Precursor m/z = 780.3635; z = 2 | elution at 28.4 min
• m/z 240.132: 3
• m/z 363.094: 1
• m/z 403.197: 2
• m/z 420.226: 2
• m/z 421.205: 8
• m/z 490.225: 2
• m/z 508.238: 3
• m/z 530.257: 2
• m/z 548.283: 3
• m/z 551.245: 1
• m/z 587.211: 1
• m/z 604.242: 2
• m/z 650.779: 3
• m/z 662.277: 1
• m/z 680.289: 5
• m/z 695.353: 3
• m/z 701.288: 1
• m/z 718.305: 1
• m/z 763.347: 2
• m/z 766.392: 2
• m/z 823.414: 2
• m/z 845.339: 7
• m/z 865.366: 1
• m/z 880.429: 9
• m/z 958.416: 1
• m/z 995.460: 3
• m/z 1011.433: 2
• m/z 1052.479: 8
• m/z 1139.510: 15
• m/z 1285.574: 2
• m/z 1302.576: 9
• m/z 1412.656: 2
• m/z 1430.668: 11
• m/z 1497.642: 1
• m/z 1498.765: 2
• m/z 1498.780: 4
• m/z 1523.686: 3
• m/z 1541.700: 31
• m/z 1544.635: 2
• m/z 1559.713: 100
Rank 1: EKYSGDGGAFQC[Carbamidomethyl]LK
Match probability: 99%
Runners-up: nothing close
Modified residues: carbamidomethylation on C12
Precursor mass error: +2.5 ppm
Matched intensity: 74%
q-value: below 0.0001
Matched peaks: {"b2-H2O": 240.13, "b3-H2O": 403.20, "y3": 420.23, "b3": 421.21, "b4-H2O": 490.23, "b4": 508.24, "y4": 548.28, "b6-H2O": 662.28, "b6": 680.29, "y5": 695.35, "y6": 766.39, "y7": 823.41, "b9": 865.37, "y8": 880.43, "y9": 995.46, "y10": 1052.48, "y11": 1139.51, "y12": 1302.58, "y13-H2O": 1412.66, "y13": 1430.67, "precursor": 1559.71}
Likely interfering peptide: C[Carbamidomethyl]DSLQIPHM[Oxidation]EC[Carbamidomethyl]R (2+), giving b3 363.09, b5 604.24, y6 845.34, y7 958.42

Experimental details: The digesting enzyme was trypsin. The instrument used was timsTOF Pro.